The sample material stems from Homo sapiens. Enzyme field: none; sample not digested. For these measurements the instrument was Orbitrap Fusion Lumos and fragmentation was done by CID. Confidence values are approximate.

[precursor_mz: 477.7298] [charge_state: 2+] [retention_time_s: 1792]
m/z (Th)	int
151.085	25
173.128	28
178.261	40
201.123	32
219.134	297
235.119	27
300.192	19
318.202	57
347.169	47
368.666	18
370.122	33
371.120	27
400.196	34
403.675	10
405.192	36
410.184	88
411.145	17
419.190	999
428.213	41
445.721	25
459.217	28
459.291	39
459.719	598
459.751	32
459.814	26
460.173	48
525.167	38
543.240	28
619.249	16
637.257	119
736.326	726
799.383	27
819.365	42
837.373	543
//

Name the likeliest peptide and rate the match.
1. HPESGEVTV, near certain, 99%

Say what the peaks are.
y2 = 219.134; y3 = 318.202; b2 = 235.119; b6 = 637.257; b7 = 736.326; b7^2 = 368.666; b8 = 837.373; b8^2 = 419.190; y2-H2O = 201.123; y3-H2O = 300.192; y8-H2O = 799.383; b6-H2O = 619.249; b8-H2O = 819.365; b8-H2O^2 = 410.184

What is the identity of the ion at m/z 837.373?
Ion: b8. m/z: 837.373. Corresponds to the first 8 residues (HPESGEVT), charge 1+.

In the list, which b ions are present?
b2, b6, b7 and b8.

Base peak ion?
m/z 419.190 = b8^2; the first 8 residues (HPESGEVT), charge 2+.